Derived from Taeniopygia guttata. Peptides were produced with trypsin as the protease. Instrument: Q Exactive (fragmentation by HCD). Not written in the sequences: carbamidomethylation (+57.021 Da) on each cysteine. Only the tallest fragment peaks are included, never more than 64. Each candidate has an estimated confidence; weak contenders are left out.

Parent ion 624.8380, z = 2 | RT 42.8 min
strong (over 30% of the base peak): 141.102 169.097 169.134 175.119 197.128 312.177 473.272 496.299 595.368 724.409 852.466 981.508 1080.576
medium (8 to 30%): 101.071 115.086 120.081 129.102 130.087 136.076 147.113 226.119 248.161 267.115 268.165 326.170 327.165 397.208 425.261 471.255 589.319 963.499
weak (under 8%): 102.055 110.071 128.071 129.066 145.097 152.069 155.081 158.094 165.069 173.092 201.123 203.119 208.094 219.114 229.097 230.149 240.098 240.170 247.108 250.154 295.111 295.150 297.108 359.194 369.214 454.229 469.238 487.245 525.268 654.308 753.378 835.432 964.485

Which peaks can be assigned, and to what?
101.071 immonium Q | 102.055 immonium E | 110.071 immonium H | 141.102 a2+ | 158.094 y1-NH3+ | 169.097 b2+ | 169.134 internal PV-CO | 175.119 y1+ | 197.128 internal PV | 240.170 a3+ | 250.154 b3-H2O+ | 268.165 b3+ | 295.150 y2-NH3+ | 312.177 y2+ | 326.170 internal PVE | 369.214 a4+ | 397.208 b4+ | 425.261 y3+ | 454.229 internal PVEQ | 496.299 y4+ | 525.268 b5+ | 589.319 y10++ | 595.368 y5+ | 654.308 b6+ | 724.409 y6+ | 753.378 b7+ | 852.466 y7+ | 963.499 y8-H2O+ | 964.485 y8-NH3+ | 981.508 y8+ | 1080.576 y9+

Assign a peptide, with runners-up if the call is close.
1) APVEQEVAIHR (near certain)

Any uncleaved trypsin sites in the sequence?
Missed sites: 0.